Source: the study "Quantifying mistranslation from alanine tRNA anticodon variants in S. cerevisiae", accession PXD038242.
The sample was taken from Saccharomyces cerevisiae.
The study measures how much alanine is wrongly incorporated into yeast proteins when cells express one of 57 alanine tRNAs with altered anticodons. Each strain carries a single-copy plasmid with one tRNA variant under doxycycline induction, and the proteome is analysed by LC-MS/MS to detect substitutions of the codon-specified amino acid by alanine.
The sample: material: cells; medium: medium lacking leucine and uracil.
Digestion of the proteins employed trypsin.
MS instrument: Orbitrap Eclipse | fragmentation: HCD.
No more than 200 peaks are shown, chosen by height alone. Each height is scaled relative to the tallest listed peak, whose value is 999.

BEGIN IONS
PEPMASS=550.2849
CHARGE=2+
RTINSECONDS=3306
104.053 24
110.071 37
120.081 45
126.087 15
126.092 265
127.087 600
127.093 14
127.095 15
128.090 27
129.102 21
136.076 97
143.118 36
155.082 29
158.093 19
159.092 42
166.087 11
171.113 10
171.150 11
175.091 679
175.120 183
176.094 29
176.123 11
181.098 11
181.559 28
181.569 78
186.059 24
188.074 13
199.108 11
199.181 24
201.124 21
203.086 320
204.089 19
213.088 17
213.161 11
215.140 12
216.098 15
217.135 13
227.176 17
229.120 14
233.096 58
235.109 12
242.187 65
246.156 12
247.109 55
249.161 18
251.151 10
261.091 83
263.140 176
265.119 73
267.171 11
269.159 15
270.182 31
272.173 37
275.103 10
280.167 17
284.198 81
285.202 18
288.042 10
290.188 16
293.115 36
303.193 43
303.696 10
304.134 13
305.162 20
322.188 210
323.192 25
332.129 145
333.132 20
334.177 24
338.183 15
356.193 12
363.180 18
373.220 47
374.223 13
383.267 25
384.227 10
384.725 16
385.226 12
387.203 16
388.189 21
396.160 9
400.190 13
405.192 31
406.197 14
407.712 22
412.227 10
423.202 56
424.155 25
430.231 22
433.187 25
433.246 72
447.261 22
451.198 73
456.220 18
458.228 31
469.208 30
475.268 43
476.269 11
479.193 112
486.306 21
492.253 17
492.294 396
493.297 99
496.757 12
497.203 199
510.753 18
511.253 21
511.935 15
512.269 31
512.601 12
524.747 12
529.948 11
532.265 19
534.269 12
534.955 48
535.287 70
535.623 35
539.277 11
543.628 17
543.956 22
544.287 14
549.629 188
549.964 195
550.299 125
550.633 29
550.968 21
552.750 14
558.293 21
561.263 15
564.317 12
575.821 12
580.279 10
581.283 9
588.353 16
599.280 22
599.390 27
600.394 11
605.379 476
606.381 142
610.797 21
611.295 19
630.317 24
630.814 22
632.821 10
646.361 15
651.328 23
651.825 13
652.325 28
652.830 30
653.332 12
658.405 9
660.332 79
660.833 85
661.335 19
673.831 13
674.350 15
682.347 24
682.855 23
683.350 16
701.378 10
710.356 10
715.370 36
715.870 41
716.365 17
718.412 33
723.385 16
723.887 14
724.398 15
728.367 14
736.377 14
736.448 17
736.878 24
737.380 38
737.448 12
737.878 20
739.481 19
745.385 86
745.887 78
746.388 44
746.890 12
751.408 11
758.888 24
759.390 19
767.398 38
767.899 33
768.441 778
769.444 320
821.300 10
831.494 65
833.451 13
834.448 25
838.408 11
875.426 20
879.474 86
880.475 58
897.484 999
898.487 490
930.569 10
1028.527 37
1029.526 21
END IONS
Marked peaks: 175.12 (y1 +R), 322.19 (y2 +F), 492.29 (y3 +K[Acetyl]), 605.38 (y4 +L), 303.19 (y4++), 768.44 (y5 +Y), 384.73 (y5++), 897.48 (y6 +E), 1028.53 (y7 +M), 203.09 (b2 +AM), 332.13 (b3 +E), 158.09 (y1-NH3), 305.16 (y2-NH3), 475.27 (y3-NH3), 588.35 (y4-NH3), 879.47 (y6-H2O), 175.09 (a2), 304.13 (a3), 233.10 (int(ME-CO)), 261.09 (int(ME)), 265.12 (int(EY-CO)), 275.10 (int(EY-H2O)), 284.20 (int(LK[Acetyl])), 293.12 (int(EY)), 388.19 (int(EYL-H2O)), 406.20 (int(EYL)), 424.16 (int(MEY)), 447.26 (int(YLK[Acetyl])), 104.05 (Imm-M), 120.08 (Imm-F), 126.09 (Imm-K(ac)-NH3), 136.08 (Imm-Y), 143.12 (Imm-K(ac)), 127.10 (Imm-K(ac)-NH3 isotope), 176.09 (a2 isotope), 176.12 (y1 isotope), 204.09 (b2 isotope), 285.20 (int(LK[Acetyl]) isotope), 303.70 (y4++ isotope), 323.19 (y2 isotope), 333.13 (b3 isotope), 385.23 (y5++ isotope), 476.27 (y3-NH3 isotope), 493.30 (y3 isotope), 606.38 (y4 isotope), 769.44 (y5 isotope), 880.48 (y6-H2O isotope), 898.49 (y6 isotope), 1029.53 (y7 isotope)
Interpretation: AMEYLK[Acetyl]FR
Probability correct: 0.99
Precursor mass error: +1.9 ppm | Share of listed intensity explained: 57% | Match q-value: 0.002 | Protein's organism: Saccharomyces cerevisiae | Neutral mass: 1098.555 Da | Order not fixed by the main ion series: none